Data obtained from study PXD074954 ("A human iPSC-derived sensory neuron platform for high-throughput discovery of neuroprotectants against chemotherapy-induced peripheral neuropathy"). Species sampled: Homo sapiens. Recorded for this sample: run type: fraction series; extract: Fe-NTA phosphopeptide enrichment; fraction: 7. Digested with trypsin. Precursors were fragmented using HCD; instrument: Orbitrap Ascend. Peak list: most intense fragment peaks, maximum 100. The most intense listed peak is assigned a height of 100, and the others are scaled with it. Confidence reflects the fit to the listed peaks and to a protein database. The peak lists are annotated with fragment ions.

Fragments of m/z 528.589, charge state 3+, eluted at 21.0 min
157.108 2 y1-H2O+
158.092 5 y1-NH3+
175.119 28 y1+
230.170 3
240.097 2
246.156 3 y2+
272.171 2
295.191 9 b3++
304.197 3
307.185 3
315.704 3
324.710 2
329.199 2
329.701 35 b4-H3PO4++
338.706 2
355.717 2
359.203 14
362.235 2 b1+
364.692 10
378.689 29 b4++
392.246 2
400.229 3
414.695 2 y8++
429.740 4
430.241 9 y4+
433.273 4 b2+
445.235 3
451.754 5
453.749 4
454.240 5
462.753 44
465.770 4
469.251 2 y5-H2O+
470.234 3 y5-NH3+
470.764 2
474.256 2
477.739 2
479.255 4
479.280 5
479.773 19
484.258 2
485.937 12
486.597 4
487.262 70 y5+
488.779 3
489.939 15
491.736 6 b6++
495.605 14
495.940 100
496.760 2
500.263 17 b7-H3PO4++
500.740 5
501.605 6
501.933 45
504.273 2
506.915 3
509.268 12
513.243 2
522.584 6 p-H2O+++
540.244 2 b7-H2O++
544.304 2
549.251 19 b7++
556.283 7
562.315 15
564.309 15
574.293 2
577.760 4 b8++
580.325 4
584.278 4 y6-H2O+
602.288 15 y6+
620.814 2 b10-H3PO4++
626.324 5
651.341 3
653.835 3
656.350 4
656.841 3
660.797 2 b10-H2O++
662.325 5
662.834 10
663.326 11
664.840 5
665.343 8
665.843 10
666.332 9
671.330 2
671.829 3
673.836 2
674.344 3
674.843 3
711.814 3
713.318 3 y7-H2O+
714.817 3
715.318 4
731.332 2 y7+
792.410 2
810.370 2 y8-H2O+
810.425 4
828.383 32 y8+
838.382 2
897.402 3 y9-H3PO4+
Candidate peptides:
  [TMTpro]-GARS[Phospho]PEDGPSAR [confident, 99%]
PTMs: a TMTpro tag on the N-terminus and phosphorylation on S4
Calculated mass: 1582.7425 Da
From protein: Arf-GAP with SH3 domain, ANK repeat and PH domain-containing protein 3 (ASAP3, Q8TDY4)
Location: 859-870
Neutral mass: 1582.745 Da